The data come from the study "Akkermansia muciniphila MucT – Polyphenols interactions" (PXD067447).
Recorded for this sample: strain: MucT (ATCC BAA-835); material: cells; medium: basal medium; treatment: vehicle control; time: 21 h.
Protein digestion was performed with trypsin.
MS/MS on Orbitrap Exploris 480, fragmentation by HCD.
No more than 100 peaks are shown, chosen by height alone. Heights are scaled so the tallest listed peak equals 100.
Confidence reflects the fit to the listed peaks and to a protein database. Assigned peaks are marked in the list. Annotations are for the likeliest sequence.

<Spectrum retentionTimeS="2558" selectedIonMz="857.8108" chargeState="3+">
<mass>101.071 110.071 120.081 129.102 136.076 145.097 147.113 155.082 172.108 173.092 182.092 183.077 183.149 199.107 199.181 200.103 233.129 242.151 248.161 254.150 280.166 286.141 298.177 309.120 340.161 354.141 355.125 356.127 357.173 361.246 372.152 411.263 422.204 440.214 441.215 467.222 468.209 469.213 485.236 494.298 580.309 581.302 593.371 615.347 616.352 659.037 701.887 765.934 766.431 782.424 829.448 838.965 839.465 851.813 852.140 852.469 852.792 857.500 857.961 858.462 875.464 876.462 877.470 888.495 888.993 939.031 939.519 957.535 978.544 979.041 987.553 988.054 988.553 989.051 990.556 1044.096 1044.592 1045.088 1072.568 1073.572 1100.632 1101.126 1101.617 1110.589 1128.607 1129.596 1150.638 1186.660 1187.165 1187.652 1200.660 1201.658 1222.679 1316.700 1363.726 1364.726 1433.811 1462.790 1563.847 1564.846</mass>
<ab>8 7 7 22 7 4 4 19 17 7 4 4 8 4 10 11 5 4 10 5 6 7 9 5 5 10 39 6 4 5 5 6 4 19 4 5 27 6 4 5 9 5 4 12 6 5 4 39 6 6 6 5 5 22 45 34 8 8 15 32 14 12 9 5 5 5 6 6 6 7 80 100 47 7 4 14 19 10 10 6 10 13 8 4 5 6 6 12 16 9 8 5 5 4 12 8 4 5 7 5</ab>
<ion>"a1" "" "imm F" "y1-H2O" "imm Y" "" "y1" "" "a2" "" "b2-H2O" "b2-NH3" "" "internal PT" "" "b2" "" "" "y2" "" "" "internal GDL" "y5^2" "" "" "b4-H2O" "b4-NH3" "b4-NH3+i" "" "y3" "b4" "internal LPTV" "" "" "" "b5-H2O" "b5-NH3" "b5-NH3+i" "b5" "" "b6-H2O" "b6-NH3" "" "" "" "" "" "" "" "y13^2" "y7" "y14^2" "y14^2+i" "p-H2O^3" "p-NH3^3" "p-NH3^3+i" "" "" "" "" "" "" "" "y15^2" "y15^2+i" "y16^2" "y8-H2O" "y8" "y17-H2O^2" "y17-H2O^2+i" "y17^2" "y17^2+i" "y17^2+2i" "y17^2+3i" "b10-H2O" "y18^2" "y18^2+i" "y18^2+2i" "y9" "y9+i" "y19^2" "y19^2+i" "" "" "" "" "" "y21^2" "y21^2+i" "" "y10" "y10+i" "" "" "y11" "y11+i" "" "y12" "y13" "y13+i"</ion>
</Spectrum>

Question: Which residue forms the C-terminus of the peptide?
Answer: Residue: lysine (K).

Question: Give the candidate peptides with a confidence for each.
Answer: QAGDLLPTVITVYKDKSFSFITK
Assignment confidence: high

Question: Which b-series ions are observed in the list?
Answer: b2, b4 and b5.

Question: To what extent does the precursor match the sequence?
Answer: With a calculated m/z of 857.8071, the error comes to +4.3 ppm.